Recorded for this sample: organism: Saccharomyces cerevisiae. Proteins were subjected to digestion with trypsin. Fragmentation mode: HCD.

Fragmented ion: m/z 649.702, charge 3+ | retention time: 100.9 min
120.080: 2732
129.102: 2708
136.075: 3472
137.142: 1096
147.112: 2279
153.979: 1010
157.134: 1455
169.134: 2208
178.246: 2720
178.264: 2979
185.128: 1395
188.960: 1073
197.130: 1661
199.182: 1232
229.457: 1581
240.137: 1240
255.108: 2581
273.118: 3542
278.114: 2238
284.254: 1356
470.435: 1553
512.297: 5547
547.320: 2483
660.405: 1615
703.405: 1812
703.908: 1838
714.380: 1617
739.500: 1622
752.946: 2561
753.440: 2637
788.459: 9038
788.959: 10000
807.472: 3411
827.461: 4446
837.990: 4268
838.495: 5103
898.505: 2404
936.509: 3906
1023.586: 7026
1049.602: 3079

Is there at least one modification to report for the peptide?
Negative.

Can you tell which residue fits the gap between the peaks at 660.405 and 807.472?
The distance between the peaks is 147.067, which fits the residue mass of phenylalanine (F), 147.068.

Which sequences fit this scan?
GSQVAVEKVIEFLSANKK, probability 99%

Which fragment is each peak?
147.112 y1
547.320 y5
660.405 y6
807.472 y7
936.509 y8
1049.602 y9
703.405 y12²⁺
752.946 y13²⁺
788.459 y14²⁺
837.990 y15²⁺
273.118 b3
898.505 b9
129.102 y1-H2O
255.108 b3-H2O
120.080 imm. F
703.908 y12²⁺ isotope
788.959 y14²⁺ isotope
838.495 y15²⁺ isotope